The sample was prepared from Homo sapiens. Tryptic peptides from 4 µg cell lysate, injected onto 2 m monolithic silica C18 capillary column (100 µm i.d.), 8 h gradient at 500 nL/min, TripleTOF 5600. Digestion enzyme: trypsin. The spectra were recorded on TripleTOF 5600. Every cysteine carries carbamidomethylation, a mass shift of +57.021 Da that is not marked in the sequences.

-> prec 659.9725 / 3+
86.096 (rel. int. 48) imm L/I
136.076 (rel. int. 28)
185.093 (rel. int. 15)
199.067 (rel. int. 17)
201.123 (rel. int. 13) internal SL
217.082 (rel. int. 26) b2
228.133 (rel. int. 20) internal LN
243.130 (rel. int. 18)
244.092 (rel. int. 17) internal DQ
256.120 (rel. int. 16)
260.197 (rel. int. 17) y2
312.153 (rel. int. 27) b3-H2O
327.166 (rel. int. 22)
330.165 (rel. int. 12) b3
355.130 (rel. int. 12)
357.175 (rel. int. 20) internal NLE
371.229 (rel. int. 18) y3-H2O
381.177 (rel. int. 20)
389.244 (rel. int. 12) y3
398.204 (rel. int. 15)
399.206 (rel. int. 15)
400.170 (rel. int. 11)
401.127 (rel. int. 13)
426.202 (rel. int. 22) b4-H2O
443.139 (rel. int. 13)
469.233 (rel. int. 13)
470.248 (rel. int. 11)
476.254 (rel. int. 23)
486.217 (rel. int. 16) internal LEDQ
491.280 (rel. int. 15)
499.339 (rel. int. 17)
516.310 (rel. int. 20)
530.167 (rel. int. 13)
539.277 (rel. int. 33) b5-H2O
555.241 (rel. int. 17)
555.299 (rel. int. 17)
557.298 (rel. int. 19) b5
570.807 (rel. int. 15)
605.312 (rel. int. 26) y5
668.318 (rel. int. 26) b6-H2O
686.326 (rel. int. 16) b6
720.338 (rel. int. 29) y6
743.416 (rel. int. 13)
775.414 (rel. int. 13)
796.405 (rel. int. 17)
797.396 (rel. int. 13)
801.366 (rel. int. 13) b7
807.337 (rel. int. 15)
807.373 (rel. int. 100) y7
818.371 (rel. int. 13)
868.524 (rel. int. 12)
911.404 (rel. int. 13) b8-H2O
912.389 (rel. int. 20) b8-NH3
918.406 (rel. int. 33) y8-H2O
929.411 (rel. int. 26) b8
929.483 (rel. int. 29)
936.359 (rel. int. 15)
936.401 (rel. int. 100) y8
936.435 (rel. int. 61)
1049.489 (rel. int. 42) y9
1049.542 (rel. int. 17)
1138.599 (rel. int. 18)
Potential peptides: {"ESLNLEDQIESDESELK": "99%"}
PTMs: none
Elemental formula: C81H132N20O37
Mass error: -5.3 ppm
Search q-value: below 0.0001
From protein: Kinetochore protein Nuf2 (NUF2, Q9BZD4)
Location: 316-332
Taxon: Homo sapiens